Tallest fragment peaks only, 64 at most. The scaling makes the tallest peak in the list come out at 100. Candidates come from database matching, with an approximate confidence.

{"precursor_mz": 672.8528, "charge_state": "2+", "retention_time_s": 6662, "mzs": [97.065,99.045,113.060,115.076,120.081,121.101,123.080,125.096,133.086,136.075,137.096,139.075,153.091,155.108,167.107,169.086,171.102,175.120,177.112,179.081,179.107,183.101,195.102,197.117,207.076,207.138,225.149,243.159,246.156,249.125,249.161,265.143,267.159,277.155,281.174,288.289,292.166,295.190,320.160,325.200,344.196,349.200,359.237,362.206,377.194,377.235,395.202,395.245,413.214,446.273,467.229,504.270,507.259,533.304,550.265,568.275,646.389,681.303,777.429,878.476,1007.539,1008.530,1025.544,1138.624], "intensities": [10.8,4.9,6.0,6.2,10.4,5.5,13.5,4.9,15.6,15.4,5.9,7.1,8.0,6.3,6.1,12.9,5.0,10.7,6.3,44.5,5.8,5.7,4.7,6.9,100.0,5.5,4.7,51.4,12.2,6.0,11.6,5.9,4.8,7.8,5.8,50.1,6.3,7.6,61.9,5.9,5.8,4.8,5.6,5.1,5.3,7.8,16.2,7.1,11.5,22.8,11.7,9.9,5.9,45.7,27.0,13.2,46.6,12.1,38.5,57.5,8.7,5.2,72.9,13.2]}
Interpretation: (+43.01)-YIFTMLSSLAR
Confidence: 99%
Mods: carbamylation on the N-terminus
Elemental formula: C61H97N15O17S
Explained intensity: 64%
Backbone bonds with an ion: 10 of 10
From protein: DNA topoisomerase 2-alpha (TOP2A, P11388)
Residues: 805-815
Organism: Homo sapiens
Precursor neutral mass: 1343.691 Da
Stretches of unproven order: none
Ion assignments: 120.081 Imm-F, 136.075 Imm-Y, 175.120 y1, 179.081 a1, 207.076 b1, 246.156 y2, 249.125 internal-FT, 267.159 y5++, 292.166 a2, 320.160 b2, 344.196 internal-IFT-H2O, 359.237 y3, 362.206 internal-IFT, 446.273 y4, 467.229 b3, 504.270 y9-H2O++, 533.304 y5, 550.265 b4-H2O, 568.275 b4, 646.389 y6, 681.303 b5-H2O, 777.429 y7, 878.476 y8, 1007.539 y9-H2O, 1025.544 y9, 1138.624 y10

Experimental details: Sample organism: Homo sapiens. Recorded for this sample: strain: U2OS; treatment: hydroxyurea; time: 2 h; extract: His10-SUMO-2 conjugate purification (denaturing). Protease: trypsin. Acquired with HCD fragmentation.